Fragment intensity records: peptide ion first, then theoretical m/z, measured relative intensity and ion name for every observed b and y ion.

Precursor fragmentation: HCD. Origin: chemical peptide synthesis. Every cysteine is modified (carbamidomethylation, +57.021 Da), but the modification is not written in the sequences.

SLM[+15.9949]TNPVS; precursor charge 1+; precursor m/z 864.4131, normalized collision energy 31
(302.171,999) y3
(348.159,539) b3
(563.249,330) b5
(449.206,320) b4
(416.214,270) y4
(660.302,190) b6
(201.123,130) b2

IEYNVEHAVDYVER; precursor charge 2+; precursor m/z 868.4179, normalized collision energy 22
(747.355,999) y12++
(566.293,639) y4
(1170.543,500) b10
(1117.527,450) y9
(988.485,430) y8
(851.426,340) y7
(665.823,180) y11++
(681.320,180) y5
(885.410,170) b7
(811.876,150) y13++
(619.309,140) b5
(780.389,140) y6
(956.447,140) b8
(1055.516,130) b9
(1216.596,120) y10
(175.119,110) y1
(748.351,110) b6
(243.134,100) b2
(520.240,100) b4
(1561.717,90) b13
(1330.639,80) y11
(1432.674,50) b12
(1493.702,40) y12
(304.162,30) y2
(403.230,30) y3
(559.267,30) y9++

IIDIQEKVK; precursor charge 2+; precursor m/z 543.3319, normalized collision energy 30
(859.488,999) y7
(486.790,220) y8++
(227.175,210) b2
(342.202,160) b3
(972.572,160) y8
(744.461,150) y6
(631.377,140) y5
(430.248,100) y7++
(147.113,70) y1
(374.276,60) y3
(503.319,60) y4
(246.181,30) y2
(939.551,30) b8
(372.734,20) y6++

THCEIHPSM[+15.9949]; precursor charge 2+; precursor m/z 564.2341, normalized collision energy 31
(239.114,999) b2
(350.138,949) y3
(889.354,559) y7
(641.271,370) b5
(778.330,320) b6
(513.710,290) y8++
(253.085,270) y2
(166.053,180) y1
(528.187,180) b4
(481.711,160) b8++
(399.145,150) b3
(729.324,90) y6
(389.669,70) b6++

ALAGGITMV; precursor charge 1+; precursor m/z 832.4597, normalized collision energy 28
(370.208,999) b5
(483.293,569) b6
(584.340,410) b7
(715.381,240) b8
(350.174,200) y3
(313.187,120) b4
(249.127,100) y2
(256.166,100) b3
(648.339,100) y7
(185.128,90) b2
(463.258,50) y4
(577.301,50) y6

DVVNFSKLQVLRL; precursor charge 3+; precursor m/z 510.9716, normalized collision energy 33
(215.103,999) b2
(609.372,839) y10++
(658.906,639) y11++
(552.350,490) y9++
(741.498,360) y6
(628.414,340) y5
(478.816,330) y8++
(500.355,220) y4
(401.287,170) y3
(288.203,160) y2
(435.300,160) y7++
(956.625,160) y8
(314.171,110) b3
(869.593,100) y7
(1103.693,40) y9
(132.102,30) y1
(428.214,20) b4
(575.282,10) b5

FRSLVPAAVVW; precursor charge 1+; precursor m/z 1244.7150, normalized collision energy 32
(642.361,999) y6
(1040.625,809) b10
(603.361,659) b5
(941.545,290) y9
(391.209,270) b3
(304.177,250) b2
(504.293,250) b4
(771.451,140) b7
(842.488,140) b8